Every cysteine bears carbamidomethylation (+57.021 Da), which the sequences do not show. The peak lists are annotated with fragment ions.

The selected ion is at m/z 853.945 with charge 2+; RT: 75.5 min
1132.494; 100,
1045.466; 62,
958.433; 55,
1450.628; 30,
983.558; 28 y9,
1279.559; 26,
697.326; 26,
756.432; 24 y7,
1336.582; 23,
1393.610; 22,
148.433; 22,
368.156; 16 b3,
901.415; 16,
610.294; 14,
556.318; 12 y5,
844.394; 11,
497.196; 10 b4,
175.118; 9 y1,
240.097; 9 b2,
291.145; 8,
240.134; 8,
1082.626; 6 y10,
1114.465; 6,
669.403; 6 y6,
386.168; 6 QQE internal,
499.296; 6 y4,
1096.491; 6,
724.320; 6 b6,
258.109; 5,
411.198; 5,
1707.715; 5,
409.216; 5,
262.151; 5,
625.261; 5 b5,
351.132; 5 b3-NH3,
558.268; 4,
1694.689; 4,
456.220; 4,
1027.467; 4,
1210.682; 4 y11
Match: [-17.0265]-QQQEQVQVSLGPQVR
Match confidence: 99%
Explained intensity: 24%
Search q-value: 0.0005
Protein match: 40S ribosomal protein S14 (g.4456, A0A1B6G6H0)
Location: 8-22
Neutral mass: 1705.875 Da
Order taken from the database: Q1-Q2, Q7-V8, P12-V14
Probable co-eluting peptide: GSLGGGFSSGGFSGGSFSR, 2+, precursor 854.39. Ions: y2 at 262.151; y3 at 409.216; y6 at 610.294; y7 at 697.326; y8 at 844.394; y9 at 901.415; y10 at 958.433; y11 at 1045.466; y12 at 1132.494; y13 at 1279.559; y14 at 1336.582; y15 at 1393.610; y16 at 1450.628

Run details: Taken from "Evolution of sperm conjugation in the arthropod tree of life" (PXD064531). Conditions of this sample: organism: Lepyronia quadrangularis; material: spermatostyles (pooled from several males); extract: SDS-PAGE gel slice, in-gel tryptic digest; fraction: gel slice 4. The enzyme used for digestion was trypsin. Acquisition instrument: Orbitrap Fusion Lumos.